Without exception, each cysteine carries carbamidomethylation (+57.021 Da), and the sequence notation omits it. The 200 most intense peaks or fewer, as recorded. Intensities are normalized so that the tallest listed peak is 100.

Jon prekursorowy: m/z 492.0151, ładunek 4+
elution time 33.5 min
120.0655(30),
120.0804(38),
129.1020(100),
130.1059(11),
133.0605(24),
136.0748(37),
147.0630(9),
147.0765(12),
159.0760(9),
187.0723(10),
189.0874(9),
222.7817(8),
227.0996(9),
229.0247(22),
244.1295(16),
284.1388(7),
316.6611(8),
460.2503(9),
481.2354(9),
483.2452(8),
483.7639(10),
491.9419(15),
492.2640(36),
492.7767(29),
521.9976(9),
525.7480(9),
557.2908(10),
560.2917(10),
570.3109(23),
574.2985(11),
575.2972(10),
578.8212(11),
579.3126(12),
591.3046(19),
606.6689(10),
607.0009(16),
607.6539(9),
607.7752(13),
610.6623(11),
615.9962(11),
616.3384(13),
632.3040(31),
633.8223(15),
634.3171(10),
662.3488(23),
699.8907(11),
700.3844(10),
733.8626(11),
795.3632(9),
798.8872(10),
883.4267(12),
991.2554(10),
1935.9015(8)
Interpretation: KLKEAETRAEFAERSVT [0.90]
Mods: none; Elemental formula: C84H141N25O29; Calculated monoisotopic mass: 1964.0327 Da; Precursor mass error: -0.7 ppm; Bond coverage: 6 of 16; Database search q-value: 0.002; Source protein: Tropomyosin alpha-1 chain (TPM1, P09493); Position in protein: 231-247
Explained peaks: 120.0655: y1, 591.3046: y5, 662.3488: y6, 633.8223: y11^2+, 733.8626: y13^2+, 578.8212: b10^2+, 615.9962: b16^3+, 574.2985: y10-H2O^2+, 570.3109: b10-NH3^2+, 120.0804: F immonium

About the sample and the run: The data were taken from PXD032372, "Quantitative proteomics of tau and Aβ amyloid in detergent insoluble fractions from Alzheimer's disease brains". Taxon: Homo sapiens. Sample conditions: material: frontal cortex; clinical group: Alzheimer's disease. Proteolysis: Lys-N. Note that the data were acquired on Orbitrap Eclipse with HCD fragmentation.